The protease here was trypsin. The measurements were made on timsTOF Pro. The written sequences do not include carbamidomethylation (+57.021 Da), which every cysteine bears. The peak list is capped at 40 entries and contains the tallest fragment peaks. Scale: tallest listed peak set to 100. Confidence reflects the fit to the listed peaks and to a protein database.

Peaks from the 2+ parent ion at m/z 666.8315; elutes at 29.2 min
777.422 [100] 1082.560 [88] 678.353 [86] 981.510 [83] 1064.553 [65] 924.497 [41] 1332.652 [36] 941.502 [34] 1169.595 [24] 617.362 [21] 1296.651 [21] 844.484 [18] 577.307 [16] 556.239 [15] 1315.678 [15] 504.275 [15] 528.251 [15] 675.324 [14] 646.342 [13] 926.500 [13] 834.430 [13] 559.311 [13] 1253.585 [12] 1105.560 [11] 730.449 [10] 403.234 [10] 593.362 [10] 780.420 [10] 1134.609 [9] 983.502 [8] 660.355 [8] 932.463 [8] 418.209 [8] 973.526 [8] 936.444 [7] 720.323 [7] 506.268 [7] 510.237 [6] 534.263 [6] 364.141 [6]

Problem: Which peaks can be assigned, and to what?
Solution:
506.27 → y4
528.25 → a5
556.24 → b5
577.31 → y5
678.35 → y6
777.42 → y7
924.50 → y8
981.51 → y9
1064.55 → y10-H2O
1082.56 → y10
1169.60 → y11
1332.65 → prec

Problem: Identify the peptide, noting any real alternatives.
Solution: YSTGFVTADMIK (high)

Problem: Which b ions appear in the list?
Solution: b5.

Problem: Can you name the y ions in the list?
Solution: y4, y5, y6, y7, y8, y9, y10 and y11.

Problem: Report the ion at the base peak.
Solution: The peak at m/z 777.422 belongs to y7, i.e. the last 7 residues (VTADMIK), charge 1+.

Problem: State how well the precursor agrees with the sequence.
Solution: The m/z calculates to 666.8288, so the error is +4.0 ppm.